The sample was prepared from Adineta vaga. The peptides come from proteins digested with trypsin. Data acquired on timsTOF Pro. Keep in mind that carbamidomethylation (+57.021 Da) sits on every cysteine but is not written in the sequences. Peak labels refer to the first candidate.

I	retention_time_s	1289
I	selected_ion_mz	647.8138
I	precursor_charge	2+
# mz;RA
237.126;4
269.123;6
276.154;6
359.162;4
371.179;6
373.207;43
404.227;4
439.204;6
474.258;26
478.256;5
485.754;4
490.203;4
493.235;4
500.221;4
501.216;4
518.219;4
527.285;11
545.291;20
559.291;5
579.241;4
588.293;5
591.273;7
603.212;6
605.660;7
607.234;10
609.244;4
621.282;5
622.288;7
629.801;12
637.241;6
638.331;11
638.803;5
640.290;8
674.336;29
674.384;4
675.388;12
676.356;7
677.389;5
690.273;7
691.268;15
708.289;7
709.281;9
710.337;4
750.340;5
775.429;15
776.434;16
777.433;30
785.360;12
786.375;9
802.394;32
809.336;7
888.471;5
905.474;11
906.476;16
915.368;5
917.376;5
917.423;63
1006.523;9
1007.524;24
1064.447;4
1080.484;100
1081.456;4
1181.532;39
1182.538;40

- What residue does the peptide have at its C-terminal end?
  K (lysine).

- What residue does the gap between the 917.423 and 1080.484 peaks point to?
  The step is 163.061; tyrosine (Y) has residue mass 163.063 and matches it.

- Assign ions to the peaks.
  y2 at 276.154, y3 at 373.207, y4 at 474.258, y5 at 545.291, y6 at 674.336, y7 at 802.394, y8 at 917.423, y9 at 1080.484, y10 at 1181.532, y10++ at 591.273, b4 at 493.235, b5 at 621.282, b6 at 750.340, y5-H2O at 527.285, y7-NH3 at 785.360, p-H2O++ at 638.803, y10 isotope at 1182.538

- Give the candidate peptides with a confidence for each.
  ITYDQEATPEK
Conf.: 99%

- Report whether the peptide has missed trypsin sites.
  None were missed.

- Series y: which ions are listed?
  y2, y3, y4, y5, y6, y7, y8, y9 and y10.